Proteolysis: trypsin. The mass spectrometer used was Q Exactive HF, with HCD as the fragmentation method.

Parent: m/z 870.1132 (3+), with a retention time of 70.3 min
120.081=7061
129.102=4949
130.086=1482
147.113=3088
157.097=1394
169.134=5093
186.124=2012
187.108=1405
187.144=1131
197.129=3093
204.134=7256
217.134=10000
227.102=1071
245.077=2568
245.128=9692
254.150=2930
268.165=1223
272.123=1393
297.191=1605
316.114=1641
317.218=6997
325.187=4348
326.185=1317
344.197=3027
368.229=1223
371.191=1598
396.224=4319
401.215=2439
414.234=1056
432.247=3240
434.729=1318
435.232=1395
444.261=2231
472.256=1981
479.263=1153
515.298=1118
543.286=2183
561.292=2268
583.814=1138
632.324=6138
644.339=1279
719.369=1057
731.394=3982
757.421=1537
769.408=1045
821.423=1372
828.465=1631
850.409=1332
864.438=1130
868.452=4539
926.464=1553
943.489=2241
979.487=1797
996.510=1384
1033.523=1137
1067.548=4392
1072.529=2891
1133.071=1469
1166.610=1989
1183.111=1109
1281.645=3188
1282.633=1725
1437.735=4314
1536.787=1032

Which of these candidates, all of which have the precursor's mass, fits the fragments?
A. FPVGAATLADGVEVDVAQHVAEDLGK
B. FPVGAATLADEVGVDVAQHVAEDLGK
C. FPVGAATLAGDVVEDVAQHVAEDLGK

Option B.

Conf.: 0.95
Annotation:
147.113  y1+ +K
204.134  y2+ +G
317.218  y3+ +L
432.247  y4+ +D
561.292  y5+ +E
632.324  y6+ +A
731.394  y7+ +V
868.452  y8+ +H
434.729  y8++
996.510  y9+ +Q
1067.548  y10+ +A
1166.610  y11+ +V
583.814  y11++
1281.645  y12+ +D
1437.735  y14+ +GV
719.369  y14++
926.464  y18++
1033.523  y20++ +TL
1133.071  y23++ +GAA
245.128  b2+ +FP
344.197  b3+ +V
401.215  b4+ +G
472.256  b5+ +A
644.339  b7+ +AT
757.421  b8+ +L
828.465  b9+ +A
943.489  b10+ +D
1072.529  b11+ +E
129.102  y1-H2O+
130.086  y1-NH3+
186.124  y2-H2O+
187.108  y2-NH3+
414.234  y4-H2O+
979.487  y9-NH3+
326.185  b3-H2O+
217.134  a2+
444.261  a5+
864.438  parent-NH3+++
157.097  int(VG)
169.134  int(PV-CO)
197.129  int(PV)
245.077  int(DE)
254.150  int(PVG)
272.123  int(GVD)
316.114  int(ADE)
325.187  int(PVGA)
371.191  int(VGVD)
396.224  int(PVGAA)
120.081  immonium F
435.232  y8++ isotope